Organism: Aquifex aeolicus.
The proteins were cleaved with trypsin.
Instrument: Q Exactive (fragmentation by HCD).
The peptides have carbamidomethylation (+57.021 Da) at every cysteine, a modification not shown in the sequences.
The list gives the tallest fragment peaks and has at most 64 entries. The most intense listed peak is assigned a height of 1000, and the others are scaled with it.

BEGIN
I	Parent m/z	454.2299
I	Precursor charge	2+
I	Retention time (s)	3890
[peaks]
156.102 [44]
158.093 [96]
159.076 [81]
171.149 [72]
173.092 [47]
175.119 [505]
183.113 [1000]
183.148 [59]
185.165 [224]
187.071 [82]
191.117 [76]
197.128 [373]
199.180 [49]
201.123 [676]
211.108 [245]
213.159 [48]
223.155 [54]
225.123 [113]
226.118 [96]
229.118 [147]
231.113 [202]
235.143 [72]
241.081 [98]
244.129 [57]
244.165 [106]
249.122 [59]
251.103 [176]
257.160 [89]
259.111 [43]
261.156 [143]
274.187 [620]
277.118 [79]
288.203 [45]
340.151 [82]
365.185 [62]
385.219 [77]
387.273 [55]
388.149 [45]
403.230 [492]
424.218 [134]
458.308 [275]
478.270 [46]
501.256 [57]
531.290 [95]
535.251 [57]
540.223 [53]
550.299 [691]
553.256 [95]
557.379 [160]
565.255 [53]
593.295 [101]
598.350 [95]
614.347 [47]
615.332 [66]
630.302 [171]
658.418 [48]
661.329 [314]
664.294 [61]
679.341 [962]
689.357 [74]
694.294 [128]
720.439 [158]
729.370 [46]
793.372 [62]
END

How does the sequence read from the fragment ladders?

With a charge of 2+, the precursor at m/z 454.2299 amounts to 906.445 Da as a neutral molecule.

y ladder as read from the C-terminus, with water plus a proton (19.018) as the base:
y1 175.119: +156.101 = R
y2 274.187: +99.068 = V
y3 403.230: +129.043 = E
y4 550.299: +147.069 = F
y5 679.341: +129.042 = E
Remaining mass between the last y ion and MH+: 228.11 = possibly D + L/I, or E + V, or M + P (order not shown)

Combined: <228.11>EFEVR. These steps give only the mass of each gap.

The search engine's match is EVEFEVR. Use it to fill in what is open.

228.11: EV, 228.111 by calculation
Whole peptide: calculated 906.445 Da, measured 906.445.

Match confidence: secure
Peaks accounted for:
| m/z | ion |
|---|---|
| 175.119 | y1 |
| 274.187 | y2 |
| 403.230 | y3 |
| 550.299 | y4 |
| 679.341 | y5 |
| 229.118 | b2 |
| 158.093 | y1-NH3 |
| 257.160 | y2-NH3 |
| 385.219 | y3-H2O |
| 661.329 | y5-H2O |
| 211.108 | b2-H2O |
| 340.151 | b3-H2O |
| 201.123 | a2 |
| 249.122 | internal EF-CO |
| 277.118 | internal EF |